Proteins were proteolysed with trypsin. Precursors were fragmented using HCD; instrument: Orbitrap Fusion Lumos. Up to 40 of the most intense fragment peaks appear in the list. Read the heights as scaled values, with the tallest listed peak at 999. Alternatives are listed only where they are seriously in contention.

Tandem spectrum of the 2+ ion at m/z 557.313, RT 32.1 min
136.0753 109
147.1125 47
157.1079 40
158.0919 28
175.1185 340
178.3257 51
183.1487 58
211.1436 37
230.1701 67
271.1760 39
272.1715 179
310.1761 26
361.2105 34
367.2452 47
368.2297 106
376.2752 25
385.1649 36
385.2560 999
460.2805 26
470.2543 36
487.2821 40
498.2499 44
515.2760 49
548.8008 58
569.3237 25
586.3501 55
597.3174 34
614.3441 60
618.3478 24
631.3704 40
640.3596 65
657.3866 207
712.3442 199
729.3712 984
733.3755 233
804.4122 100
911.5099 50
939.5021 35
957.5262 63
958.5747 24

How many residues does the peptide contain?
10 amino acid residues.

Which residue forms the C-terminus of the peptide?
R (arginine).

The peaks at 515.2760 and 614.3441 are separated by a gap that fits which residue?
The step is 99.0681; valine (V) has residue mass 99.0684 and matches it.

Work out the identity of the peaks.
* 175.12 = y1+ +R
* 385.26 = y3+ +PL
* 957.53 = y9+
* 515.28 = b5+
* 614.34 = b6+ +V
* 729.37 = b7+ +D
* 939.50 = b9+ +PL
* 470.25 = b9++
* 157.11 = y1-H2O+
* 158.09 = y1-NH3+
* 271.18 = y2-NH3+
* 367.25 = y3-H2O+
* 368.23 = y3-NH3+
* 385.16 = b4-NH3+
* 498.25 = b5-NH3+
* 597.32 = b6-NH3+
* 712.34 = b7-NH3+
* 487.28 = a5+
* 586.35 = a6+
* 911.51 = a9+
* 548.80 = parent-NH3++
* 183.15 = int(PL-CO)
* 211.14 = int(PL)

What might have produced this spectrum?
RGGMIVDPLR
Estimated probability: 0.99
Could also be: nothing close

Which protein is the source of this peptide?
Proteasome inhibitor PI31 subunit (PSMF1, Q92530), residues 205 to 214.

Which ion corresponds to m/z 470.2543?
For m/z 470.2543, the assignment is b9++: the first 9 residues (RGGMIVDPL), charge 2+.